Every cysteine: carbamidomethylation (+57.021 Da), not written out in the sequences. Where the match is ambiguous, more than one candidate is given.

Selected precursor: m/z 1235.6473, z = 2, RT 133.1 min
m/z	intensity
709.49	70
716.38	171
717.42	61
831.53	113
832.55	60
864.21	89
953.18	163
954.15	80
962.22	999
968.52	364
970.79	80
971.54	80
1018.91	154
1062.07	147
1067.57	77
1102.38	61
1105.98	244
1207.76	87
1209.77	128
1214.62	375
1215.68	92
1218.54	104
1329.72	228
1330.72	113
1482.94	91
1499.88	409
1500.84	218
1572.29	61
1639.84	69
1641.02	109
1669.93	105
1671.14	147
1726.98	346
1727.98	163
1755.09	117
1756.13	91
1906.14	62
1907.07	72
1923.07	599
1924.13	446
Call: FLSSLPVGGIGLDFVHDNGYNLK[Label:13C(6)15N(2)], 50% / FLSSLPVGGLGLDFVHDNGYNLK[Label:13C(6)15N(2)], 50%
Neutral mass: 2469.280 Da
Identified fragments (top candidate):
716.38: y6
831.53: y7
968.52: y8
1067.57: y9
1214.62: y10
1329.72: y11
1499.88: y13
1669.93: y15
1726.98: y16
864.21: y16²⁺
1923.07: y18
962.22: y18²⁺
1018.91: y19²⁺
1062.07: y20²⁺
1105.98: y21²⁺
1639.84: b16
1755.09: b17
1102.38: b21²⁺
1906.14: y18-NH3
953.18: y18-H2O²⁺
717.42: y6 iso1
832.55: y7 iso1
1215.68: y10 iso1
1330.72: y11 iso1
1500.84: y13 iso1
1727.98: y16 iso1
1756.13: b17 iso1
1907.07: y18-NH3 iso1
1924.13: y18 iso1

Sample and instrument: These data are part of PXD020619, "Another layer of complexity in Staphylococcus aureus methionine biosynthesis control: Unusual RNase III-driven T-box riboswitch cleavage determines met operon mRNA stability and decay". Source organism: Staphylococcus aureus subsp. aureus str. Newman. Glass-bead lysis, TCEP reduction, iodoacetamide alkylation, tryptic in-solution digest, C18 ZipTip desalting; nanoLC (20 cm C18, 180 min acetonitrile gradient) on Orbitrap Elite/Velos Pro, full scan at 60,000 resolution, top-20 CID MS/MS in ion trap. The digestion used trypsin. Fragmented using CID. Fragment tolerance: 0.5 m/z.